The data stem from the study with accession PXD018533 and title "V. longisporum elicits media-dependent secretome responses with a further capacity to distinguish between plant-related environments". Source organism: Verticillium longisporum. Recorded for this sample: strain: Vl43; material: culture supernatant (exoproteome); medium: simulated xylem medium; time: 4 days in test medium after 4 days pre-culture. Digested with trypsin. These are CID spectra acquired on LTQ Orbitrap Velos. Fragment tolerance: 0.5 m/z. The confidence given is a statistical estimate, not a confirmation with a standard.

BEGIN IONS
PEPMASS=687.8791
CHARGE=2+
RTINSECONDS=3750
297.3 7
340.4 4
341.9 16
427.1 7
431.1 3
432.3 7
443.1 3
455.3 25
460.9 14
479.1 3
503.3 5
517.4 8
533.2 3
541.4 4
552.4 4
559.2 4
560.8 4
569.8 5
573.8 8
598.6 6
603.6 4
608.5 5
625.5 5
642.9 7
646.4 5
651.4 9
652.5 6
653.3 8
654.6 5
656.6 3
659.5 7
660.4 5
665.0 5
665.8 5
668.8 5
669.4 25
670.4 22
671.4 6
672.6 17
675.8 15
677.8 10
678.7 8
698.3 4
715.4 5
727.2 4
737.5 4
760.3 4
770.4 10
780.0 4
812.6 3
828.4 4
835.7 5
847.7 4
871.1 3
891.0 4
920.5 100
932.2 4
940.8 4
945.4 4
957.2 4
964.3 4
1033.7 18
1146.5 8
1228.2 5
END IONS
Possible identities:
- DILLPFEDALTK: 99%
Mods: none
Molecular formula: C64H103N13O20
Calculated mass: 1373.7442 Da
Backbone bonds with an ion: 6 of 11
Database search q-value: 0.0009
Precursor neutral mass: 1373.744 Da
Order taken from the database: D1-I2, F6-E7, A9-K12
Fragment assignments: y4 at 432.3; b4 at 455.3; y8++ at 460.9; y9++ at 517.4; b5 at 552.4; y10++ at 573.8; b7 at 828.4; y8 at 920.5; y9 at 1033.7; y10 at 1146.5